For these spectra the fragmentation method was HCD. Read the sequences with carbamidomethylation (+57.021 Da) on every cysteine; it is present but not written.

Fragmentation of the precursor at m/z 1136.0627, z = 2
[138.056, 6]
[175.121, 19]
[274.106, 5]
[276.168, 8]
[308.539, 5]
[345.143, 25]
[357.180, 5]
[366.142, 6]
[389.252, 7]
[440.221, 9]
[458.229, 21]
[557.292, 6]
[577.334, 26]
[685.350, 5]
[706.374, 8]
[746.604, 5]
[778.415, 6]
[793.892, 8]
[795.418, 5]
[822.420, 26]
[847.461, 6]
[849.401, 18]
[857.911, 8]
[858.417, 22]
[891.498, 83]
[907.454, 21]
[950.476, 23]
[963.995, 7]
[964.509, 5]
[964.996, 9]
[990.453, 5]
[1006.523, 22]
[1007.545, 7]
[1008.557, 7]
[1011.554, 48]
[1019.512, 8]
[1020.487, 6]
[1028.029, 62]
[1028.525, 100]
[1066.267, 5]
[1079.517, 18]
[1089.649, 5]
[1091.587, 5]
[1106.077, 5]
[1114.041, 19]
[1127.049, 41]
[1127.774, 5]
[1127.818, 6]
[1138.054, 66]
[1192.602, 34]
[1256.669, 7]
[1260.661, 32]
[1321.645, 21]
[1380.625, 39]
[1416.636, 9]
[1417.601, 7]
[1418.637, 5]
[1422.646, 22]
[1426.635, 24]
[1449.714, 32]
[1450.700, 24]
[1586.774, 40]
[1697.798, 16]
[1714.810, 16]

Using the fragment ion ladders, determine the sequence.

The precursor at m/z 1136.0627, charge 2+, has a neutral mass of 2270.111 Da.

Take water plus a proton (19.018) as the start and read the y series from the C-terminus:
y1 175.121: +156.103 = R
y2 276.168: +101.047 = T
y3 389.252: +113.084 = L/I
y5 577.334: +188.082 = maybe S + T; order not shown
y6 706.374: +129.040 = E
y8 891.498: +185.124 = maybe G + K; order not shown
y9 1006.523: +115.025 = D
y10 1192.602: +186.079 = W
y11 1321.645: +129.043 = E
y12 1449.714: +128.069 = Q
y13 1586.774: +137.060 = H
From the end of the y ladder to the whole peptide (MH+): 684.34 = a gap that this step does not resolve

b ladder (N-terminus first), start = proton (1.007):
b ion 274.106: +273.099 = maybe C(+57.02) + L/I, or S + W; order not shown
b ion 345.143: +71.037 = A
b ion 458.229: +113.086 = L/I
b ion 557.292: +99.063 = V
b ion 685.350: +128.058 = Q
b ion 822.420: +137.070 = H
b ion 950.476: +128.056 = Q
b ion 1079.517: +129.041 = E
b ion 1380.625: +301.108 = maybe D + W; order not shown

These steps get as far as {273.099}ALVQHQEWD{185.124}E{188.082}LTR, leaving the gaps open. L is written for L/I.

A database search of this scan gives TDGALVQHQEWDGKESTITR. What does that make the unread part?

273.099: TDG, 273.096 by calculation
185.124: GK, 185.116 by calculation
188.082: ST, 188.080 by calculation
Whole peptide: calculated 2270.093 Da, measured 2270.111.

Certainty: confident, 99%
Fragment assignments:
175.12 → y1
274.11 → b3
276.17 → y2
345.14 → b4
357.18 → internal-DGAL
389.25 → y3
440.22 → b5-H2O
458.23 → b5
557.29 → b6
577.33 → y5
685.35 → b7
706.37 → y6
793.89 → y13++
822.42 → b8
849.40 → y14-NH3++
857.91 → y14++
891.50 → y8
907.45 → y15++
950.48 → b9
964.00 → y16++
1006.52 → y9
1019.51 → y18-NH3++
1028.03 → y18++
1028.53 → y18++ isotope
1079.52 → b10
1127.05 → precursor-H2O++
1192.60 → y10
1321.65 → y11
1380.63 → b12
1449.71 → y12
1586.77 → y13
1697.80 → y14-NH3
1714.81 → y14